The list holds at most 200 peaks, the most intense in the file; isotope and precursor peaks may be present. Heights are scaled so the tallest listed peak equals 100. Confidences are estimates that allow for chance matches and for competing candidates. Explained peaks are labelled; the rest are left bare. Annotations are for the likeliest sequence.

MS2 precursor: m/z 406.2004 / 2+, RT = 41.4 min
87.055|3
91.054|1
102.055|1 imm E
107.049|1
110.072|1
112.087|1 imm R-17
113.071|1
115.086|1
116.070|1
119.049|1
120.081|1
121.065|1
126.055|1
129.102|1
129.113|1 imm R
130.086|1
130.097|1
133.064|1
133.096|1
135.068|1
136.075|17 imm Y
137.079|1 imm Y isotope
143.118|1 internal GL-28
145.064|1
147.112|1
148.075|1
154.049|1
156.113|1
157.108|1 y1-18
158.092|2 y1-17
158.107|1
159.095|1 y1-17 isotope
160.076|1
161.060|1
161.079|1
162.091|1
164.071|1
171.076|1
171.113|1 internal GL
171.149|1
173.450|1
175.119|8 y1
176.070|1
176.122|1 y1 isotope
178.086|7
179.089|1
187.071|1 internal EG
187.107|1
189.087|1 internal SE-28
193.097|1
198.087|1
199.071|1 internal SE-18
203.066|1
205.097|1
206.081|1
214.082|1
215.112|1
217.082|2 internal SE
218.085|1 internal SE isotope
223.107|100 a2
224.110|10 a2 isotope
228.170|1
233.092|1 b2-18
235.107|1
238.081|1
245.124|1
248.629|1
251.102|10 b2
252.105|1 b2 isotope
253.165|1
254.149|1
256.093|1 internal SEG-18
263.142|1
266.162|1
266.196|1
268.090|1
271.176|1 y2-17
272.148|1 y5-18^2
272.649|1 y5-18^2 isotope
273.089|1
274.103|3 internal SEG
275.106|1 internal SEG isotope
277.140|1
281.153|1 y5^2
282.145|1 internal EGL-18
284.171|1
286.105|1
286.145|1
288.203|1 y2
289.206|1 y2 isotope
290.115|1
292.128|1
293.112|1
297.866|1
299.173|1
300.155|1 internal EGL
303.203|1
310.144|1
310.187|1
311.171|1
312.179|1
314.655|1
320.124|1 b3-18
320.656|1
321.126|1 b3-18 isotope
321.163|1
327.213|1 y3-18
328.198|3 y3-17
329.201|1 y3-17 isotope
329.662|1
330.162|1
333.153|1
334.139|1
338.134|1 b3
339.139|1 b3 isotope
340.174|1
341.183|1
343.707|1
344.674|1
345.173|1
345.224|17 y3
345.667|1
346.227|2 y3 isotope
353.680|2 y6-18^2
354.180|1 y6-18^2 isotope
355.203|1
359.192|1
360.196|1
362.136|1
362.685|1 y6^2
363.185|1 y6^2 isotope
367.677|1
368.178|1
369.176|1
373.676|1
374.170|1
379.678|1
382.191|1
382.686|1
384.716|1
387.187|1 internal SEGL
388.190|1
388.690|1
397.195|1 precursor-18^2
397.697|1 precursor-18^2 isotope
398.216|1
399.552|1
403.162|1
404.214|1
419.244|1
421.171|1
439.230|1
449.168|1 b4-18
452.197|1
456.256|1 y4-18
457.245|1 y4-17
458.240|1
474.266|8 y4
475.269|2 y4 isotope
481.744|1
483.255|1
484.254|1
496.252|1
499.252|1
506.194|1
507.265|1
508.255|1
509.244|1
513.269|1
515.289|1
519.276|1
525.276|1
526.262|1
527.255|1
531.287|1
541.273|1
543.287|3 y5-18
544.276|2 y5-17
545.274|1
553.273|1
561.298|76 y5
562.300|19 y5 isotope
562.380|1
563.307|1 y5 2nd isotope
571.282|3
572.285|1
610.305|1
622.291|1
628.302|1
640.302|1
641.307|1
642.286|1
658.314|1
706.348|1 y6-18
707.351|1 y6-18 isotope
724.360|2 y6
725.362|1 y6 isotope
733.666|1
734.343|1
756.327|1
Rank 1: SYSEGLR
Confidence: very high, 99%
Calculated mass: 810.3872 Da
Observed mass: 810.386 Da

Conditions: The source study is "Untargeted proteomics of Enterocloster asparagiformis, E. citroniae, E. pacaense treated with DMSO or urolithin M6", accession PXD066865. Sample details: material: cell lysate; treatment: vehicle (DMSO); time: 4 h. Proteins were proteolysed with trypsin. Source instrument: Orbitrap Fusion.